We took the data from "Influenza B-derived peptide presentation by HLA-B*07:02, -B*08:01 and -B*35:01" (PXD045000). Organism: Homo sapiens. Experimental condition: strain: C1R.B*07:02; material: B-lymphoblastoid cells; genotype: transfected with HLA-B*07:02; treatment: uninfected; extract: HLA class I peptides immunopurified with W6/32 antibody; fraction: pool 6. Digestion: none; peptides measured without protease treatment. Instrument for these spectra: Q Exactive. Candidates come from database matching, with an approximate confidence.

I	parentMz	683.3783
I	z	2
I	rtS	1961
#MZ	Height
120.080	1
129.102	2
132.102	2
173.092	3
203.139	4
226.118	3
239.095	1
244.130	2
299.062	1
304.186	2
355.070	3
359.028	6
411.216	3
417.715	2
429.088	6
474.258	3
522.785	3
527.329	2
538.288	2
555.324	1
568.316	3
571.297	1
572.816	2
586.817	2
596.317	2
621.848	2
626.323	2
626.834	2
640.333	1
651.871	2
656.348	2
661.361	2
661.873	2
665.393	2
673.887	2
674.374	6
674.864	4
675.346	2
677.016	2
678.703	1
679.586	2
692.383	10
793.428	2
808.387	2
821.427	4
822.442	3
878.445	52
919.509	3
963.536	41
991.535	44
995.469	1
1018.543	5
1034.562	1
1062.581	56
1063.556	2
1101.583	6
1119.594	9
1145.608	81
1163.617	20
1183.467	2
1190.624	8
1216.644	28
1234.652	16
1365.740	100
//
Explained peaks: 132.10 is y1+; 203.14 is y2+; 304.19 is y3+; 674.37 is y7+; 555.32 is b5+; 692.38 is b6+; 821.43 is b7+; 411.22 is b7++; 878.45 is b8+; 991.54 is b9+; 1163.62 is b11+; 1234.65 is b12+; 522.79 is b10-H2O++; 1145.61 is b11-H2O+; 1216.64 is b12-H2O+; 527.33 is a5+; 793.43 is a7+; 963.54 is a9+; 674.86 is prec-NH3++; 1365.74 is prec+; 173.09 is int AT; 226.12 is int ATA-H2O; 244.13 is int ATA
Rank 1: TPRSIHEGIATAI 0.99
Share of listed intensity explained: 73%; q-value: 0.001; From protein: E3 ubiquitin-protein ligase SIAH1 (SIAH1, Q8IUQ4); Location: 239-251; Species: Homo sapiens